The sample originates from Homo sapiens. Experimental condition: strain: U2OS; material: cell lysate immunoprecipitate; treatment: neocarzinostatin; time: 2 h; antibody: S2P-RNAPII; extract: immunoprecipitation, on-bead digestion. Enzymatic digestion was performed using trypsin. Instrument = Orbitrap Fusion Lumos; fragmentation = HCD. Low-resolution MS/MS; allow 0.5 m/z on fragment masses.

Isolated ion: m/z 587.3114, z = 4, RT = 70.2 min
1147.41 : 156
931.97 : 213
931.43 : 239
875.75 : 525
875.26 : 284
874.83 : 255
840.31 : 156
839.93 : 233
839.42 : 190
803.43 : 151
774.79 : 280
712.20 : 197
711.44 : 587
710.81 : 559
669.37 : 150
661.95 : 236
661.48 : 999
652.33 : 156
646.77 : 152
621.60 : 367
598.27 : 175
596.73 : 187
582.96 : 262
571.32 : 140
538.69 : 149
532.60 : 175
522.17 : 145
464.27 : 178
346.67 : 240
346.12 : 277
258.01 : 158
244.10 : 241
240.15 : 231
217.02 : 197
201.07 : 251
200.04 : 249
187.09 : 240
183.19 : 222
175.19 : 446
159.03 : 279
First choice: KENLLAEKVEQLMEWSSRR (confidence 99%)
Mods: none; Molecular formula: C101H168N30O32S; Theoretical neutral mass: 2345.2162 Da; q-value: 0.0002; Species: Homo sapiens; Observed mass: 2345.216 Da
Fragment ions: {"159.03": "immonium W", "175.19": "y1", "187.09": "b3^2+", "240.15": "b2-18", "258.01": "b2", "346.12": "y5^2+", "464.27": "b8^2+", "582.96": "precursor-18^4+", "596.73": "y9^2+", "598.27": "b5", "621.60": "y15^3+", "652.33": "b6-17 or y10-18^2+", "661.48": "y10^2+", "669.37": "b6", "710.81": "y11^2+", "774.79": "y12^2+", "803.43": "y6-17", "839.42": "y13^2+", "875.26": "y14^2+", "931.43": "y15^2+"}